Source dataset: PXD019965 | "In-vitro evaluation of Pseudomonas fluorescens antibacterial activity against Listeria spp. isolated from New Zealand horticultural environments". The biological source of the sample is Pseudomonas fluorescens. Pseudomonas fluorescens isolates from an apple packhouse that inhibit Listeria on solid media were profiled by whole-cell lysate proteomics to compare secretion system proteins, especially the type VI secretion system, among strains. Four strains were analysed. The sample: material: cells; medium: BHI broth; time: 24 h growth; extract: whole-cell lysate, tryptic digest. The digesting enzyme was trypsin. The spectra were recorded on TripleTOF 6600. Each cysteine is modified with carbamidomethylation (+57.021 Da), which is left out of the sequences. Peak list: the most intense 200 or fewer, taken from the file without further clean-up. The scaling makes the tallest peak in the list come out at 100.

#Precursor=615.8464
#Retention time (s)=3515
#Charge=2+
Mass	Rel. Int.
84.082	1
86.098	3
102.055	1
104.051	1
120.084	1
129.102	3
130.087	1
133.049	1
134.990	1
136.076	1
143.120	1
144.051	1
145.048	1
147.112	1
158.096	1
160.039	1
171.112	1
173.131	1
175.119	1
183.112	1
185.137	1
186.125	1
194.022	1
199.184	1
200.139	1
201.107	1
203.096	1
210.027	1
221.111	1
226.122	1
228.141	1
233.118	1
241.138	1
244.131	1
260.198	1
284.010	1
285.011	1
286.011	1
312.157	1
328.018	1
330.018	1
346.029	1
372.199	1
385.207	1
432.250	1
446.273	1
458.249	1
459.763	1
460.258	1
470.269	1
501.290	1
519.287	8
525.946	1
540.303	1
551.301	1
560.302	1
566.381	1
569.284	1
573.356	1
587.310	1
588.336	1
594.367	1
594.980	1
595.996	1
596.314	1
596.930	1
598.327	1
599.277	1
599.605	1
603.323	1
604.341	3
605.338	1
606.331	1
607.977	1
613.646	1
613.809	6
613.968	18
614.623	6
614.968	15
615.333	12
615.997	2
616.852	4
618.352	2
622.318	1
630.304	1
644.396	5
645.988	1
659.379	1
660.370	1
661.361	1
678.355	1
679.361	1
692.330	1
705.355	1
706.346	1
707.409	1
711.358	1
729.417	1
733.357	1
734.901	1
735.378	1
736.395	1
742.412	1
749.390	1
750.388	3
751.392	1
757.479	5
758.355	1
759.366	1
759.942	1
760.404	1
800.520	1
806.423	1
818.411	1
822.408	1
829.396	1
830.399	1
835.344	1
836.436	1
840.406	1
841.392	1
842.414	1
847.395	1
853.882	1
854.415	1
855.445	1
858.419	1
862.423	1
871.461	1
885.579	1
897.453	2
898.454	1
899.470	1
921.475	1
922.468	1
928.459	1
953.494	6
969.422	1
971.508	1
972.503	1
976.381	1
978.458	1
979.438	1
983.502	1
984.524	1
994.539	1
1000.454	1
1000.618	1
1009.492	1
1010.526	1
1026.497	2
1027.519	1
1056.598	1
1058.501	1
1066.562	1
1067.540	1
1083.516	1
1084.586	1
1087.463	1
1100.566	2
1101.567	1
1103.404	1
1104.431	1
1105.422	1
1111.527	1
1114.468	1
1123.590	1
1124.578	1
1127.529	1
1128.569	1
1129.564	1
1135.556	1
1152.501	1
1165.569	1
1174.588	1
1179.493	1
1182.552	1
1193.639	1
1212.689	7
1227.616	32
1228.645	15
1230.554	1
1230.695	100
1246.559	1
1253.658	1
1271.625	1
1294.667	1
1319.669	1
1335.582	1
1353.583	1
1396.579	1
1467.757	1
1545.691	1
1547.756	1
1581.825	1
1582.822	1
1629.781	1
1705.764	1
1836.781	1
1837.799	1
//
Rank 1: ETDKLAAELIK, fairly confident, 90%
Formula: C54H95N13O19; Calculated monoisotopic mass: 1229.6867 Da; Share of listed intensity explained: 37%; Cleavages seen: 7 of 10; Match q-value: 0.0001; Measured neutral mass: 1229.678 Da; Order not shown by the fragments: E1-D3, A7-E8
Peak labels: 147.112 is y1; 260.198 is y2; 573.356 is y5; 644.396 is y6; 757.479 is y7; 885.579 is y8; 858.419 is b8; 971.508 is b9; 1084.586 is b10; 129.102 is y1-H2O; 130.087 is y1-NH3; 840.406 is b8-H2O; 841.392 is b8-NH3; 953.494 is b9-H2O; 102.055 is a1; 1056.598 is a10; 1230.695 is precursor; 86.098 is imm L/I; 972.503 is b9 isotope